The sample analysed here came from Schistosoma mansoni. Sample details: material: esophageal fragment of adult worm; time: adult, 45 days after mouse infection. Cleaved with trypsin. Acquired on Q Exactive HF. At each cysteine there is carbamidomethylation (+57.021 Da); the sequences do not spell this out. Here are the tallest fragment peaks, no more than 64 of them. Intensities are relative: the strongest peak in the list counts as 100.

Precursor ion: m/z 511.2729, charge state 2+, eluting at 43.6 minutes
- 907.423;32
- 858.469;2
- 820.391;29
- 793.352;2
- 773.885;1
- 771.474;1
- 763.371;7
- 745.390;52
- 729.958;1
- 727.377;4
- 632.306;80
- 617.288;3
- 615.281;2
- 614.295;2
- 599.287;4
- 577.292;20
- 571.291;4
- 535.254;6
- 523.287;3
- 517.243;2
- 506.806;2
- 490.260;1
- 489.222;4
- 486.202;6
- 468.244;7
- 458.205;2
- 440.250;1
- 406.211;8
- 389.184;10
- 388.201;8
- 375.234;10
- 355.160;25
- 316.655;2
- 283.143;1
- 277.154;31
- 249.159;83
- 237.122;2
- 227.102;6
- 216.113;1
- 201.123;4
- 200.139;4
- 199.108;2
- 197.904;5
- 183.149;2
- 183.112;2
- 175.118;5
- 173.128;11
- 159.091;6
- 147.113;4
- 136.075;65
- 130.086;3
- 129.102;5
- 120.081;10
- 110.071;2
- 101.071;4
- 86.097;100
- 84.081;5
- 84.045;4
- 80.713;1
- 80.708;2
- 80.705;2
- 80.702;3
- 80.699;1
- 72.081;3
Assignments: y(1) +K = 147.113 | y(3) +QM = 406.211 | y(4) +E = 535.254 | y(5) +P = 632.306 | y(5)(2+) = 316.655 | y(6) +L = 745.390 | y(7) +I = 858.469 | b(2) +YI = 277.154 | y(1)-18 = 129.102 | y(1)-17 = 130.086 | y(3)-18 = 388.201 | y(3)-17 = 389.184 | y(4)-18 = 517.243 | y(5)-18 = 614.295 | y(5)-17 = 615.281 | a(2) = 249.159 | internal PE-28 = 199.108 | internal PE = 227.102 | internal PEQ = 355.160 | internal LPEQ = 468.244 | internal PEQM = 486.202 | imm(E-18) = 84.045 | imm(K-17) = 84.081 | imm(L/I) = 86.097 | imm(Q) = 101.071 | imm(Y) = 136.075
Proposed sequence: YILPEQMK
Estimated confidence: very high
Close rivals: -
Precursor error: -0.2 ppm
Matched intensity: 72%
Bond coverage: 6 of 7
Neutral mass: 1020.531 Da
Order not shown by the fragments: Q6-M7